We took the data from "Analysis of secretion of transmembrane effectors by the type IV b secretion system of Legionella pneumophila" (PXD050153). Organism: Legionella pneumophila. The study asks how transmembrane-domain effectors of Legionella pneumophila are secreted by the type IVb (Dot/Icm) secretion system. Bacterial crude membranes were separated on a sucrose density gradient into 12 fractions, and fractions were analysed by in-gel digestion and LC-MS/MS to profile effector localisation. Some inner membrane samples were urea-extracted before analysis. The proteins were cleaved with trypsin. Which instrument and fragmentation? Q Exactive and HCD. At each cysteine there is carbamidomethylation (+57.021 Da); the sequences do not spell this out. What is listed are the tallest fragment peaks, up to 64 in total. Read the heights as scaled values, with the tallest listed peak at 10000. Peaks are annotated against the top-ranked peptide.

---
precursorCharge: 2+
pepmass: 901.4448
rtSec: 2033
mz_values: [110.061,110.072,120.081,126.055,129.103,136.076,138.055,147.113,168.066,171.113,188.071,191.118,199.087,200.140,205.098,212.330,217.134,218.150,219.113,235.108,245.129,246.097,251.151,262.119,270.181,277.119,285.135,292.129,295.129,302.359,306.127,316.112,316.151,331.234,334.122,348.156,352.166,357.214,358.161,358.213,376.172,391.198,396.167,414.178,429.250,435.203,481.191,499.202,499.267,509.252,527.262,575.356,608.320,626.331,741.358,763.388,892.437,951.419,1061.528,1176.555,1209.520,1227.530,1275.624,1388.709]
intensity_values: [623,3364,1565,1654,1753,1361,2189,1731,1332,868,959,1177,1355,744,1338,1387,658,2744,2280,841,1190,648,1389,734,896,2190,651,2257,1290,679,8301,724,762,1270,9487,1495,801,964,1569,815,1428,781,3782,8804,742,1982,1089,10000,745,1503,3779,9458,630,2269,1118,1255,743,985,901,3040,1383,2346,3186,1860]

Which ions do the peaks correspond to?
110.072: Imm-H | 120.081: Imm-F | 129.103: y(1)-H2O | 147.113: y(1) | 200.140: y(2)-H2O | 217.134: int. PF-CO | 218.150: y(2) | 245.129: int. PF | 251.151: int. HL | 277.119: b(2) | 285.135: int. FH | 331.234: y(3) | 358.213: int. PFI | 396.167: b(3)-H2O | 414.178: b(3) | 429.250: int. PFIA | 499.267: a(4) | 509.252: b(4)-H2O | 527.262: b(4) | 575.356: y(5) | 608.320: b(5)-H2O | 626.331: b(5) | 741.358: b(6) | 763.388: y(13)^2 | 892.437: parent-H2O^2 | 1061.528: y(9) | 1176.555: y(10) | 1209.520: b(10)-H2O | 1227.530: b(10) | 1275.624: y(11) | 1388.709: y(12)

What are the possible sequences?
* EFHLVDQENDPFIAK 99%

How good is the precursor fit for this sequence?
Error in ppm: +3.8 (calculated m/z 901.4414).

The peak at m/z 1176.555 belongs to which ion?
The peak at m/z 1176.555 belongs to y(10), i.e. the last 10 residues (DQENDPFIAK), charge 1+.

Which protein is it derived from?
Protein translocase subunit SecD (secD, A0A128WSD9), residues 280 to 294.

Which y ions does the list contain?
y1, y2, y3, y5, y9, y10, y11, y12 and y13.